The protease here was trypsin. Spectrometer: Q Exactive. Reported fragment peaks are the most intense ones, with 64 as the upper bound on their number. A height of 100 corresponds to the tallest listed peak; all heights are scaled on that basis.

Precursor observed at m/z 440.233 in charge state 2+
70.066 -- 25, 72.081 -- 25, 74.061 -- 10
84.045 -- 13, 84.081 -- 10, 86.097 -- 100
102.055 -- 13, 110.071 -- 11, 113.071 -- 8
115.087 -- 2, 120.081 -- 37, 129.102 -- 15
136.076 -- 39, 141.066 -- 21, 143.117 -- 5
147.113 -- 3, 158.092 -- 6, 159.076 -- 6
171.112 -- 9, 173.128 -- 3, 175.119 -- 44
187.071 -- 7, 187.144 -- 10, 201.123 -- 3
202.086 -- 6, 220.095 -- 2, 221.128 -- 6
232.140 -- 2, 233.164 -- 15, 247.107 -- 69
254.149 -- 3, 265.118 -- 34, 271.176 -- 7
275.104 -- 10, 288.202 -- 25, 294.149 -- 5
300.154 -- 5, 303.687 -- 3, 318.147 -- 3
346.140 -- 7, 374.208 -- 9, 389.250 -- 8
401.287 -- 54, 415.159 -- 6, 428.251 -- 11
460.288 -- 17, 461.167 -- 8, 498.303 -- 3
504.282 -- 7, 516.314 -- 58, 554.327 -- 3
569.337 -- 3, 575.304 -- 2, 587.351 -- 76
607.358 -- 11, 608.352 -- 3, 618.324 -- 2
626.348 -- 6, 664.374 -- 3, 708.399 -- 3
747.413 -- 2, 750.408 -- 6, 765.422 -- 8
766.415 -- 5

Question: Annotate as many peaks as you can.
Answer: 175.12 y1 +R, 288.20 y2 +L, 401.29 y3 +L, 516.31 y4 +D, 587.35 y5 +A, 750.41 y6 +Y, 158.09 y1-17, 271.18 y2-17, 498.30 y4-18, 569.34 y5-18, 275.10 b2-18, 346.14 b3-18, 461.17 b4-18, 102.06 a1, 265.12 a2, 159.08 AD-28 internal, 187.07 AD internal, 300.15 ADL internal, 84.05 Imm-E-18, 86.10 Imm-L/I, 136.08 Imm-Y

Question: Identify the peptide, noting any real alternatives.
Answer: {"EYADLLR": "very strong, 99%"}

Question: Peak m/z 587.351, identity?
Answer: m/z 587.351 represents y5, namely the last 5 residues (ADLLR), charge 1+.

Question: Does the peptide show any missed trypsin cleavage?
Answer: No, none.

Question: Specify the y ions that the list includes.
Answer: y1, y2, y3, y4, y5 and y6.

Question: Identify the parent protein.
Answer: GMP synthase [glutamine-hydrolyzing] (guaA, A0AAX2RRS5, Burkholderia cepacia), residues 414 to 420; the same sequence is also encoded elsewhere (other genes: 7).